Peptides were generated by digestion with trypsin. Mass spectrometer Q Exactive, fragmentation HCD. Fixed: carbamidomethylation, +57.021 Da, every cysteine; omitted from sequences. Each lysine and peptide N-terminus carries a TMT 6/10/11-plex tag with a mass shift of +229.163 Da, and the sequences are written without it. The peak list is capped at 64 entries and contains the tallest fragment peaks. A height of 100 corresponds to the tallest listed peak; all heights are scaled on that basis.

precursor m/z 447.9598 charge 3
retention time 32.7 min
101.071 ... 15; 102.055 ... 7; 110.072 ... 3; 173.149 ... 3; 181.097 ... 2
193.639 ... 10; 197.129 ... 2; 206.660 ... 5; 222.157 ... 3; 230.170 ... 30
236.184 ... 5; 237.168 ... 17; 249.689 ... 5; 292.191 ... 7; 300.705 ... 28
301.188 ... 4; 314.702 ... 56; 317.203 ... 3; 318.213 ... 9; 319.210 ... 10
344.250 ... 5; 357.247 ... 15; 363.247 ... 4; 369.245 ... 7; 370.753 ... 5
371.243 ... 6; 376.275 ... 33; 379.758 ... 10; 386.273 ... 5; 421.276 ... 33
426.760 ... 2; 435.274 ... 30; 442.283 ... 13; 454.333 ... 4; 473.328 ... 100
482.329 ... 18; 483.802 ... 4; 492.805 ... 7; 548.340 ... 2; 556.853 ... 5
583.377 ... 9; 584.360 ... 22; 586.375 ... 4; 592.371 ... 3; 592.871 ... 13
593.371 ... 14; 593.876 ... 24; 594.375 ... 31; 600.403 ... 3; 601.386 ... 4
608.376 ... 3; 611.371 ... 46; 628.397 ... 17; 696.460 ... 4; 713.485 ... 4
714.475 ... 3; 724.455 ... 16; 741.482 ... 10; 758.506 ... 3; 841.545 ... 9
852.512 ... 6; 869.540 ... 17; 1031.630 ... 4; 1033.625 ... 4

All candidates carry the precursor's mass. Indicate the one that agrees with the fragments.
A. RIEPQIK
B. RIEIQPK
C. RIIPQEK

It is B, RIEIQPK. Compare the matched b and y ions: 7 for A, 14 for B and 4 for C.

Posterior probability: 99%
Marked peaks:
101.071,imm. Q
102.055,imm. E
193.639,b1²⁺
230.170,cleaved tag
237.168,y2²⁺
314.702,b3²⁺
371.243,b4²⁺
376.275,y1
386.273,b1
426.760,b5-NH3²⁺
435.274,b5²⁺
442.283,precursor-NH3³⁺
473.328,y2
482.329,b2-NH3
483.802,b6²⁺
583.377,y3-H2O
584.360,y3-NH3
600.403,a3
601.386,y3
611.371,b3-NH3
628.397,b3
696.460,y4-H2O
713.485,a4
714.475,y4
724.455,b4-NH3
741.482,b4
841.545,a5
852.512,b5-NH3
869.540,b5